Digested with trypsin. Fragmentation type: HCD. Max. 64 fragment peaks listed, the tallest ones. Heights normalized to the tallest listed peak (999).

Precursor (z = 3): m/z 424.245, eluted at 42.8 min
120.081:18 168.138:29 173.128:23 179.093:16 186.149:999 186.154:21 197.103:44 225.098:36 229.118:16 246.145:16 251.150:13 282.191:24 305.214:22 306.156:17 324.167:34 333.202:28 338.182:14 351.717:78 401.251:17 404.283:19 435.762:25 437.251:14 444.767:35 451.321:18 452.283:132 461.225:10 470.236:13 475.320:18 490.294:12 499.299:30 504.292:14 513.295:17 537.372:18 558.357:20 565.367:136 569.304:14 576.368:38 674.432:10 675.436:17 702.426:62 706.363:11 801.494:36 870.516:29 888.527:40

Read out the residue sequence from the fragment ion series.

The precursor ion at m/z 424.245 carries charge 3+, so its neutral mass is 1269.713 Da.

From the C-terminus, the y series, with water plus one proton (19.018) as its origin:
y2 246.145: +227.127 = possibly A + R, or L/I + N, or Q + V (order not shown)
y4 470.236: +224.091 = possibly H + S (order not shown)
y5 569.304: +99.068 = V
y6 706.363: +137.059 = H
MH+ exceeds the last y ion by 564.36, corresponding to possibly F + L/I, after taking off the terminal +304.21 (order not shown)

b series | from N-terminus | start H+ (1.007):
b1 452.283: +451.276 = F with the terminal +304.21
b2 565.367: +113.084 = L/I
b3 702.426: +137.059 = H
b4 801.494: +99.068 = V
b5 888.527: +87.033 = S
(MH+ - H2O) less the final b ion: 364.18 = a stretch that the mass alone does not identify

The complement of y 246.145 lies 137.06 from b 888.527: H

From these steps alone: (tmtpro)-FLHVSH{227.127}. L is written for L/I.

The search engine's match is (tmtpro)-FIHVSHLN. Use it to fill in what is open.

227.127 Da is LN, whose residues add up to 227.127.
Total: 1269.715 Da calculated, 1269.713 Da from the precursor.

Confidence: very strong
Assignments: Imm-F 120.081, y2-NH3 229.118, y2 246.145, whole tag 305.214, internal HVS-H2O 306.156, internal HVS 324.167, internal SHL 338.182, b3++ 351.717, b4++ 401.251, b5-H2O++ 435.762, internal IHVS 437.251, b5++ 444.767, b1 452.283, internal HVSH 461.225, y4 470.236, b6-H2O++ 504.292, b6++ 513.295, a2 537.372, b2 565.367, y5 569.304, a3 674.432, b3 702.426, y6 706.363, b4 801.494, b5-H2O 870.516, b5 888.527